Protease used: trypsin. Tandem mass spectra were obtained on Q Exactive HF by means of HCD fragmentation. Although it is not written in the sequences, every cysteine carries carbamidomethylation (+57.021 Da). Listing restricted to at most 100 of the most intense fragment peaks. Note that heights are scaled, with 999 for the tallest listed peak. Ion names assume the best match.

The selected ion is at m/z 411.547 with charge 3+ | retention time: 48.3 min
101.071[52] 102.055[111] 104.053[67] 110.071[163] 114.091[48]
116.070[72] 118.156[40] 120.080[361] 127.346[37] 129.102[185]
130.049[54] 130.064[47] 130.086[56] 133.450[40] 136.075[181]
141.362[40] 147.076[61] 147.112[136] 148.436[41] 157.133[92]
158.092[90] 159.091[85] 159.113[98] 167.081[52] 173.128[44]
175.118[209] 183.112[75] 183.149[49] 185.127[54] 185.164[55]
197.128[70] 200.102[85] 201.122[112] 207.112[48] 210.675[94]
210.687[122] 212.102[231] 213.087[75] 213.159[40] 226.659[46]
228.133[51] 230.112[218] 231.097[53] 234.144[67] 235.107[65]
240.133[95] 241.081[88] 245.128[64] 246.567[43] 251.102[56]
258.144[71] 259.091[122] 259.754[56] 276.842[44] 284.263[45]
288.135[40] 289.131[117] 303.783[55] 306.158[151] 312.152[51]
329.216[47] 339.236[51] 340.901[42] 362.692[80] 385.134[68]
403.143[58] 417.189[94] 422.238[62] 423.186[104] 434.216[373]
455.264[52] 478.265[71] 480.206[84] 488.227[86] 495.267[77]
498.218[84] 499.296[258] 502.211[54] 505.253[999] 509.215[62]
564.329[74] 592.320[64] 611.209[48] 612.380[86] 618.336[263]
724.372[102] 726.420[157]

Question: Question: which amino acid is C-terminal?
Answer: R, that is, arginine.

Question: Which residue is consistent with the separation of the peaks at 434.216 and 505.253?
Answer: The difference is 71.037, which corresponds to alanine (A), residue mass 71.037.

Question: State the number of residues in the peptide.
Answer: A total of 11 residues.

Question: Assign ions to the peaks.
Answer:
Q immonium	101.071
a1	102.055
M immonium	104.053
y1-NH3	158.092
y1	175.118
a2	231.097
internal ISG-H2O	240.133
b2-H2O	241.081
internal ISG	258.144
b2	259.091
y2-NH3	289.131
y2	306.158
y3-NH3	417.189
y3	434.216
y4-NH3	488.227
b5-H2O	498.218
y4	505.253
y5	618.336

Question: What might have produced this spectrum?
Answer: EEISGVLAQMR (0.99)

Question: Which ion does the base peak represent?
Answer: The signal at m/z 505.253 is annotated y4: the last 4 residues (AQMR), charge 1+.